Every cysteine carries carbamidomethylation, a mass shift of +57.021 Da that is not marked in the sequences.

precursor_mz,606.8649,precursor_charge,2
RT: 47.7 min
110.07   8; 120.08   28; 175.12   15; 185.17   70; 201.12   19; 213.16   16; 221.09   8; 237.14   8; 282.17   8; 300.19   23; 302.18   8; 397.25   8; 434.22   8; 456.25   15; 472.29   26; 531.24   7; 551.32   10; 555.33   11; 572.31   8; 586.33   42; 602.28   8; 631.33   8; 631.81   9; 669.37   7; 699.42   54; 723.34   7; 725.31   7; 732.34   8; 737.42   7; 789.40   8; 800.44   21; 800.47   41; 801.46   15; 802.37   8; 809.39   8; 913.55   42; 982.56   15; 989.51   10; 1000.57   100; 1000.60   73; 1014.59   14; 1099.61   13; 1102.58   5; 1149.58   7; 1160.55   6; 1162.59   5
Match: LVSLTLNPVTR (prob. 99%)
PTMs: none; Molecular formula: C54H97N15O16; Monoisotopic mass: 1211.7238 Da; Matched intensity: 52%; Bonds covered: 7 of 10; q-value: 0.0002; Residues whose order the peaks leave open: L1-V2, P8-T10
Peak annotations: 175.12 y1 | 472.29 y4 | 586.33 y5 | 699.42 y6 | 800.47 y7 | 913.55 y8 | 1000.57 y9 | 213.16 b2 | 300.19 b3 | 982.56 y9-H2O | 185.17 a2

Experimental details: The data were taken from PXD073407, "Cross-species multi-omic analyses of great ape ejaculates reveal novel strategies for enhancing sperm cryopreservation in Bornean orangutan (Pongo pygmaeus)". Species in the dataset: Pan troglodytes and Pongo pygmaeus. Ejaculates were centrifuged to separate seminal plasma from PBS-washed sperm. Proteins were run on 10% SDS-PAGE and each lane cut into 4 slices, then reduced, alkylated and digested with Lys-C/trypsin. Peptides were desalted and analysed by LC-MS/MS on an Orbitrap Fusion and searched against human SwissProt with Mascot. Experimental condition: material: seminal plasma. Proteolysis was carried out with trypsin. Run on Orbitrap Fusion.